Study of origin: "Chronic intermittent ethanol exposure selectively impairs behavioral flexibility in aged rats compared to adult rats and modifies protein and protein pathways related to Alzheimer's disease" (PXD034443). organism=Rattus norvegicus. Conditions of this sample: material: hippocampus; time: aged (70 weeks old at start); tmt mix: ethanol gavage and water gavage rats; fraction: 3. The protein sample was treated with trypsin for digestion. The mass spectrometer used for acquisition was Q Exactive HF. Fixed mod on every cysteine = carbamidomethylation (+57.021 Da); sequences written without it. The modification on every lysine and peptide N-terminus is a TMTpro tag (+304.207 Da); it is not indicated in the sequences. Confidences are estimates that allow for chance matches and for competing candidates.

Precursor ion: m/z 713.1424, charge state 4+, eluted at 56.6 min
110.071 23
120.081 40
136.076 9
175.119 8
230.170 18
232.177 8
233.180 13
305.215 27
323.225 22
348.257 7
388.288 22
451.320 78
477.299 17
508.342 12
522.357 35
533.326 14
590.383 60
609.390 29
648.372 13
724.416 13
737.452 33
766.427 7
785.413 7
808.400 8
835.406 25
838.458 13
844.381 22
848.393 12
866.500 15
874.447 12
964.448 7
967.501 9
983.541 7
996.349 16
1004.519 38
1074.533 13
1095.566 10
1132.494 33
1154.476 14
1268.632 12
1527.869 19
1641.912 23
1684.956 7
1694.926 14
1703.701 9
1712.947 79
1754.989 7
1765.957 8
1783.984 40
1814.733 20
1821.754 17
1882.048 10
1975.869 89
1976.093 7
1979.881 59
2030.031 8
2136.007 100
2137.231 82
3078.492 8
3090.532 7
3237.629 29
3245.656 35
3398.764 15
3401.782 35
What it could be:
1) TALFENDKNAAVENDSAK 99%
Molecular formula: C105[13C]21H204N26[15N]6O41
Theoretical neutral mass: 2848.5388 Da
Error: +0.6 ppm
Intensity explained: 38%
Cleavages seen: 15 of 17
From protein: Leucine zipper protein 1 (Luzp1, G3V7L9)
Position in protein: 703-720
Neutral mass: 2848.540 Da
Matched peaks:
m/z 120.081: imm. F
m/z 305.215: tag ion
m/z 451.320: y1
m/z 477.299: b2
m/z 522.357: y2
m/z 590.383: b3
m/z 609.390: y3
m/z 724.416: y4
m/z 737.452: b4
m/z 838.458: y5
m/z 866.500: b5
m/z 967.501: y6
m/z 1095.566: b7
m/z 1527.869: b8
m/z 1641.912: b9
m/z 1684.956: a10
m/z 1694.926: b10-H2O
m/z 1712.947: b10
m/z 1754.989: y11
m/z 1783.984: b11